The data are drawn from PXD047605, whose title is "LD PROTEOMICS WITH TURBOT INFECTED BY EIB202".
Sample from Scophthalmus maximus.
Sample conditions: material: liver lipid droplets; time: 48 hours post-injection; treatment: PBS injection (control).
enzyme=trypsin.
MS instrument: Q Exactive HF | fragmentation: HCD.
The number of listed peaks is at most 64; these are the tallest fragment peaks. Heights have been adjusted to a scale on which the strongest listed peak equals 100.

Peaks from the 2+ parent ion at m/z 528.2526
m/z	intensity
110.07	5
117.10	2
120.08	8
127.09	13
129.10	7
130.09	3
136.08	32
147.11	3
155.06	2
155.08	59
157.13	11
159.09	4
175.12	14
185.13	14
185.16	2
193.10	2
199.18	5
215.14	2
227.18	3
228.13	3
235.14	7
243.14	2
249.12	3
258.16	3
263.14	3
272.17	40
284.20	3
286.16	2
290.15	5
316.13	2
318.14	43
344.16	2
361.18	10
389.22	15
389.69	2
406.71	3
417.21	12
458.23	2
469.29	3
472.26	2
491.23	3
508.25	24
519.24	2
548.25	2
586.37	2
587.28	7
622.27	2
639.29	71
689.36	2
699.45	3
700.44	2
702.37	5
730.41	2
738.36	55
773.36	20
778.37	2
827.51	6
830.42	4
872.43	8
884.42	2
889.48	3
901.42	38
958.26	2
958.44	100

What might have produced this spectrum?
PGYVMFGER (confidence 0.99)

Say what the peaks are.
120.08 (imm. F), 127.09 (a2), 136.08 (imm. Y), 155.08 (b2), 175.12 (y1), 235.14 (int. YV-CO), 263.14 (int. YV), 290.15 (a3), 318.14 (b3), 344.16 (y3-NH3), 361.18 (y3), 389.22 (a4), 417.21 (b4), 491.23 (y4-NH3), 508.25 (y4), 519.24 (p-H2O++), 548.25 (b5), 622.27 (y5-NH3), 639.29 (y5), 738.36 (y6), 901.42 (y7), 958.44 (y8)

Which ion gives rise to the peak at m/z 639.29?
Identity of m/z 639.29: y5 - the last 5 residues (MFGER), charge 1+.

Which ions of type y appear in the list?
y1, y3, y4, y5, y6, y7 and y8.